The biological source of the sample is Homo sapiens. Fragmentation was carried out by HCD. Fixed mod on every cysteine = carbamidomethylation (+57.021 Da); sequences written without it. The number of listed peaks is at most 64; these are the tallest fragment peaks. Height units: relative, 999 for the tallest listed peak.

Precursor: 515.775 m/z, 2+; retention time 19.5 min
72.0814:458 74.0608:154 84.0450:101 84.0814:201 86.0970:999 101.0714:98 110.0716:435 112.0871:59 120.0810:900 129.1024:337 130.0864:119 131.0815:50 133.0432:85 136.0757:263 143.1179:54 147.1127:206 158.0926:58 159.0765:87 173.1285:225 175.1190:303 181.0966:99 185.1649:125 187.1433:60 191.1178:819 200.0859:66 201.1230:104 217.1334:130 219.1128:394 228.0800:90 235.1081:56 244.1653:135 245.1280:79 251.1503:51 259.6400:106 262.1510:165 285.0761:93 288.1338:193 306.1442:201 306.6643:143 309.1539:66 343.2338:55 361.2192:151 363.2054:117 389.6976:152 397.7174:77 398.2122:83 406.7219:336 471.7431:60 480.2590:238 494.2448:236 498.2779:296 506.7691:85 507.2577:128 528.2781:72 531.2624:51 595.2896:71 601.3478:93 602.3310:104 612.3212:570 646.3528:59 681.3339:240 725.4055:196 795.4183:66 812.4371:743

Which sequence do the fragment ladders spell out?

The 2+ precursor at m/z 515.775 corresponds to a neutral mass of 1029.535 Da.

From a start of water plus a proton (19.018), the y ions read from the C-terminal end:
y1 175.1190: +156.1012 = R
y2 262.1510: +87.0320 = S
y3 361.2192: +99.0682 = V
y4 498.2779: +137.0587 = H
y5 612.3212: +114.0433 = N
y6 725.4055: +113.0843 = L/I
y7 812.4371: +87.0316 = S
Beyond the last y ion, up to the whole peptide (MH+): 218.11 = a gap consistent with A + F

Take a proton (1.007) as the start and read the b series from the N-terminus:
b2 219.1128: +218.1055 = a gap consistent with A + F
b3 306.1442: +87.0314 = S

These singly charged ions give only part of the sequence: <218.1055>SLNHVSR. L is written for L/I.

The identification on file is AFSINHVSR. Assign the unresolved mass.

218.1055 Da is AF, whose residues add up to 218.106.
The whole peptide comes to 1029.536 Da, against 1029.535 measured.

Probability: 0.99
Peak assignments: y1 = 175.1190, y2 = 262.1510, y3 = 361.2192, y4 = 498.2779, y5 = 612.3212, y5 2+ = 306.6643, y6 = 725.4055, y6 2+ = 363.2054, y7 = 812.4371, y7 2+ = 406.7219, y8 2+ = 480.2590, b2 = 219.1128, b3 = 306.1442, y1-NH3 = 158.0926, y5-NH3 = 595.2896, y7-NH3 = 795.4183, y7-H2O 2+ = 397.7174, y7-NH3 2+ = 398.2122, y8-NH3 2+ = 471.7431, b3-H2O = 288.1338, a2 = 191.1178, precursor-H2O 2+ = 506.7691, precursor-NH3 2+ = 507.2577, internal SI-CO = 173.1285, internal SI = 201.1230, internal FS = 235.1081, imm V = 72.0814, imm L/I = 86.0970, imm H = 110.0716, imm R-NH3 = 112.0871, imm F = 120.0810